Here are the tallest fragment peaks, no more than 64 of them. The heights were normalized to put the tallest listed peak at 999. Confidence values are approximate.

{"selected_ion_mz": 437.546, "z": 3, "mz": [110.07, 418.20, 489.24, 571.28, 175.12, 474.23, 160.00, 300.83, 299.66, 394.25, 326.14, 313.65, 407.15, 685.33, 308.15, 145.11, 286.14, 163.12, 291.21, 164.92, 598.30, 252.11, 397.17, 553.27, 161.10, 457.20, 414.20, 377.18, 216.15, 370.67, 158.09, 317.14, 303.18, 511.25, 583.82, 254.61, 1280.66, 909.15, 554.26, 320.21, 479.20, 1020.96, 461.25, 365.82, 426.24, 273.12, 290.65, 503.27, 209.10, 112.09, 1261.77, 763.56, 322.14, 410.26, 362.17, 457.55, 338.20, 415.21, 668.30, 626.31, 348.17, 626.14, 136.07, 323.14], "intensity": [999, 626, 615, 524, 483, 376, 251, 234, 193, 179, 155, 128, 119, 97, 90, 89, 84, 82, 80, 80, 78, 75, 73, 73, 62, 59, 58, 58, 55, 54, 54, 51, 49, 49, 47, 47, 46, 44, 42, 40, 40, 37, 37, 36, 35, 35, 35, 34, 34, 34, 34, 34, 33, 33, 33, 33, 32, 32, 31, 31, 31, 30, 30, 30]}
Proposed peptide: [iTRAQ4plex]-ASN[Deamidated]AHNPPSDR (confidence 99%)
PTMs: an iTRAQ 4-plex tag on the N-terminus and deamidation on N3 | Formula: C50[13C]3H83N18[15N]O20 | Bond coverage: 9 of 10 | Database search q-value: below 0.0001 | Source protein: Monocarboxylate transporter 2 (Slc16a7, O70451) | Taxon: Mus musculus | Neutral mass: 1309.616 Da | Residues the ladder does not order: S9-D10
What each peak is: 175.12 = y1; 377.18 = y3; 474.23 = y4; 571.28 = y5; 286.14 = y5(2+); 685.33 = y6; 216.15 = b1; 303.18 = b2; 418.20 = b3; 489.24 = b4; 313.65 = b5(2+); 370.67 = b6(2+); 158.09 = y1-NH3; 273.12 = y2-NH3; 457.20 = y4-NH3; 553.27 = y5-H2O; 554.26 = y5-NH3; 668.30 = y6-NH3; 362.17 = b6-NH3(2+); 461.25 = a4; 209.10 = int. AH; 252.11 = int. HN; 323.14 = int. AHN; 397.17 = int. PPSD; 110.07 = H immonium; 112.09 = R-NH3 immonium; 145.11 = whole tag

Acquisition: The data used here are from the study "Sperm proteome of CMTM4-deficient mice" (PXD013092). The sample material stems from Mus musculus. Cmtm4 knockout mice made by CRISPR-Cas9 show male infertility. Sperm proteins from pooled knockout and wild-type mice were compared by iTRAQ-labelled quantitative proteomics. Conditions of this sample: material: sperm; itraq mix: Cmtm4 knockout and wild type. For digestion, trypsin was used. Data were collected on Q Exactive.